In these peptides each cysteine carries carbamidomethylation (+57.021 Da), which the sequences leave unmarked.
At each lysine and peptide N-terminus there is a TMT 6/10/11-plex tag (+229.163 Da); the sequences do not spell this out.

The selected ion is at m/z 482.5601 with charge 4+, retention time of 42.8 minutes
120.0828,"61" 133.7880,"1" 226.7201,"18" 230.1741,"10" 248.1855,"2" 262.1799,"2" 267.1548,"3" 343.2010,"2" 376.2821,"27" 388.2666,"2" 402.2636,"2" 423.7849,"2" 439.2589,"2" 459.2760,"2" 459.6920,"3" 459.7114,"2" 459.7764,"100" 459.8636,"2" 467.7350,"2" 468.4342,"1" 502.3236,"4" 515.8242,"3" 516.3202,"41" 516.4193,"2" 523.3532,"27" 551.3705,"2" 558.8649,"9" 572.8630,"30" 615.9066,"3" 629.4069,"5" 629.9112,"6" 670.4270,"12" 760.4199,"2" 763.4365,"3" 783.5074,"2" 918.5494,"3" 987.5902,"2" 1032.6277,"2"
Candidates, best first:
#1 SKEDILLFFK (0.99)
Formula: C84[13C]12H154N15[15N]3O22
Calculated mass: 1926.1799 Da
Precursor error: +16.3 ppm
Cleavages seen: 7 of 9
Residues the ladder does not order: S1-E3
Assigned peaks: [(120.0828, "immonium F"), (230.1741, "whole tag"), (262.1799, "y2^2"), (376.2821, "y1"), (402.2636, "b3^2"), (459.7764, "b4^2"), (516.3202, "b5^2"), (523.3532, "y2"), (572.8630, "b6^2"), (629.4069, "b7^2"), (629.9112, "b7^2+i"), (670.4270, "y3"), (783.5074, "y4"), (918.5494, "b4")]

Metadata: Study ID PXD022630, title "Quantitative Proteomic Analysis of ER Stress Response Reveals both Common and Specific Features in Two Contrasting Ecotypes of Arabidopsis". The sample was sourced from Arabidopsis thaliana. Sample conditions: material: whole seedlings. The peptides result from digestion with trypsin. MS instrument: Q Exactive | fragmentation: HCD.